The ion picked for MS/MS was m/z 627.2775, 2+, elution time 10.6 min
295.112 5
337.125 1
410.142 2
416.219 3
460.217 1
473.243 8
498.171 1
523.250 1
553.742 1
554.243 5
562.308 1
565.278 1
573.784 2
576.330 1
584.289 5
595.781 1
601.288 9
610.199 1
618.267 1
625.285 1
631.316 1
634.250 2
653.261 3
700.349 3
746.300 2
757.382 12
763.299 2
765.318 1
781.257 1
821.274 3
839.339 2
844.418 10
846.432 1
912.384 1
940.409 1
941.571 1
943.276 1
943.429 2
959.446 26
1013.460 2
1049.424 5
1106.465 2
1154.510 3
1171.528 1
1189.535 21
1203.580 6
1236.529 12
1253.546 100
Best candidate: FM(ox)DSGVQGPDGK
ID confidence: 0.99
Explained intensity: 67%; Measured neutral mass: 1252.540 Da; Order taken from the database: P9-K12
Fragment matches:
295.112: b2
410.142: b3
416.219: y4
473.243: y5
553.742: y11++
601.288: y6
618.267: p-H2O++
653.261: b6
700.349: y7
757.382: y8
763.299: b7-H2O
844.418: y9
959.446: y10
1106.465: y11
1253.546: p

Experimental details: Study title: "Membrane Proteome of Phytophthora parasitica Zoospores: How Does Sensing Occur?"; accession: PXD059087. The sample was sourced from Phytophthora nicotianae. Proteins were cut into peptides with trypsin. Instrument of acquisition: timsTOF Pro.